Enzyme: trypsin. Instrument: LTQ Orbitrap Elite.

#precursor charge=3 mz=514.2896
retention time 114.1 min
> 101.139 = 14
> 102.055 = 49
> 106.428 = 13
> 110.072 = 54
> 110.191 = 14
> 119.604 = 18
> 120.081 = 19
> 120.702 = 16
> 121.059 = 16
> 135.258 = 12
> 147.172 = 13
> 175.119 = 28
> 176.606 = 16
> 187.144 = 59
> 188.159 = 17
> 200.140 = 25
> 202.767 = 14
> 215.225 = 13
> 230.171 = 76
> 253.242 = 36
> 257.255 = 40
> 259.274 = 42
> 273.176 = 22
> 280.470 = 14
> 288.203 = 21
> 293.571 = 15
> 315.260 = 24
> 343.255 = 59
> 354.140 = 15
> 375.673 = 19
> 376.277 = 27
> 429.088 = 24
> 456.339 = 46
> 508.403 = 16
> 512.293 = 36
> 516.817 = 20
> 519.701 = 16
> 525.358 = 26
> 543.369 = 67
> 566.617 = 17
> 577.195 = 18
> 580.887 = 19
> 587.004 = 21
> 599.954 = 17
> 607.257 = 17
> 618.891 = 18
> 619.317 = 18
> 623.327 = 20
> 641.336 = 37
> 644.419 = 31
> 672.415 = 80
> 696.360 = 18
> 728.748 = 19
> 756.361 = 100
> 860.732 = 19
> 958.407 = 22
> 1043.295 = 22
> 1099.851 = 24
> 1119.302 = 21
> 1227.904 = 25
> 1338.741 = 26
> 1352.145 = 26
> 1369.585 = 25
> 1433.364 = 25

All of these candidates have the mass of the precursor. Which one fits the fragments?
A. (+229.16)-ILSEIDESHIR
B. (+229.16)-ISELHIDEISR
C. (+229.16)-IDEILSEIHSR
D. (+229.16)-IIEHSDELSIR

(+229.16)-ILSEIDESHIR, option A. The number of matched b and y ions is 9 for A, 4 for B, 4 for C and 4 for D.

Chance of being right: 0.99
Peak annotations:
y1: 175.119
y2: 288.203
y4: 512.293
y5: 641.336
y6: 756.361
b1: 343.255
b2: 456.339
b3: 543.369
b4: 672.415
y5-H2O: 623.327
b3-H2O: 525.358
a1: 315.260
a4: 644.419
int. ESH: 354.140
Imm-E: 102.055
Imm-H: 110.072
whole tag: 230.171